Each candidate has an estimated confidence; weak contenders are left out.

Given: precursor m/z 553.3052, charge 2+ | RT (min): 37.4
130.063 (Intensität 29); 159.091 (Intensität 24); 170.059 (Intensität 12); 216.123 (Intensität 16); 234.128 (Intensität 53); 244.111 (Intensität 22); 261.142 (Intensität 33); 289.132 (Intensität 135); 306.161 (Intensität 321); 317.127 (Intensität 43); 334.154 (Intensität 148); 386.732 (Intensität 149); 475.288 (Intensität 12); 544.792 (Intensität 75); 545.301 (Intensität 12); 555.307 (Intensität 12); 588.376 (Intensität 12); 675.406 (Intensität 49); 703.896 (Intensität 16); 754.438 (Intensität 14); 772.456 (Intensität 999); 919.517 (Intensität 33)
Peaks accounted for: 475.288 [y5], 588.376 [y6 +L], 675.406 [y7 +S], 772.456 [y8 +P], 386.732 [y8++], 919.517 [y9 +F], 334.154 [b2 +WF], 754.438 [y8-H2O], 306.161 [a2], 544.792 [parent-NH3++], 159.091 [immonium W]
Peptide call: WFPSLSGIAK
Match confidence: 99%
Also possible: none close
Elemental formula: C54H80N12O13 | Calculated mass: 1104.5968 Da | Intensity explained: 83% | Protein: Glutathione S-transferase (CEY00_Acc14164, A0A2R6QR07) | Position in protein: 111-120 | Neutral mass: 1104.596 Da | Stretches of unproven order: S6-K10

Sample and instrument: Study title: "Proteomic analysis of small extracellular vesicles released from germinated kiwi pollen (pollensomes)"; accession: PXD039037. This sample is of Actinidia chinensis origin. Sample details: material: extracellular vesicles from pollen; treatment: germinated pollen; medium: germination medium (10% sucrose, boric acid, calcium nitrate). Peptides were produced with trypsin as the protease. Data acquired on TripleTOF 6600.